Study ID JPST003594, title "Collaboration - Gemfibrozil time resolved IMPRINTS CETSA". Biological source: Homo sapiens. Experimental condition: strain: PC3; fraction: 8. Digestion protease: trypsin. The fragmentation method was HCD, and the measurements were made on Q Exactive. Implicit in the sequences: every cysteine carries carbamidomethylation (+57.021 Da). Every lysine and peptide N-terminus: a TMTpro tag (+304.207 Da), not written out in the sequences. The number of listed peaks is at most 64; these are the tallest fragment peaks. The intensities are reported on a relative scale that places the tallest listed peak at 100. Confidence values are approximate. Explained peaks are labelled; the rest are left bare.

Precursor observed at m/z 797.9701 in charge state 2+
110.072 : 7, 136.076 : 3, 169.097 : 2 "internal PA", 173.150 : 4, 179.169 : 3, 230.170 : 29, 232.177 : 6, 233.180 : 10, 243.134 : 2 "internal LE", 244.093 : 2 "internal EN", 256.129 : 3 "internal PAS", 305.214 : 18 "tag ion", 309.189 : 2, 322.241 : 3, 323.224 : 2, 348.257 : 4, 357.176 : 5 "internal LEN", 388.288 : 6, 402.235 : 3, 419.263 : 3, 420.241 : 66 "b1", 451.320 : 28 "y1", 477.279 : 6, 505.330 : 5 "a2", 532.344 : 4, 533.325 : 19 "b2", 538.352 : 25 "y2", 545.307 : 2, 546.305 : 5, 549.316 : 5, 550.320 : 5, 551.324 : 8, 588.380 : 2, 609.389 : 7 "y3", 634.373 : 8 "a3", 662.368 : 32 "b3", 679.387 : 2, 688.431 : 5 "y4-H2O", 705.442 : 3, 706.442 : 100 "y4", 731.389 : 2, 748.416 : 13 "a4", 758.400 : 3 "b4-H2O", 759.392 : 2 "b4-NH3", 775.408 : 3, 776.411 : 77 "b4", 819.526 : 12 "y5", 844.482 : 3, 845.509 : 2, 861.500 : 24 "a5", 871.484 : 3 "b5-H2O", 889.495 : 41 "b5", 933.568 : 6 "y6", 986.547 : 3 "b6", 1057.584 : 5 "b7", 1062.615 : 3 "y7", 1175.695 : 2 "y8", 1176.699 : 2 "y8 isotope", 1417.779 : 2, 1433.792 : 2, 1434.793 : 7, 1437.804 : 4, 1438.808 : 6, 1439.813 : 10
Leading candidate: DLENLPASK 99%
PTMs: only the fixed ones
Formula: C58[13C]14H121N13[15N]4O22
Theoretical neutral mass: 1593.9223 Da
Precursor error: +2.1 ppm
Cleavages seen: 8 of 8
Measured neutral mass: 1593.926 Da
Cleavage: one end was not made by the enzyme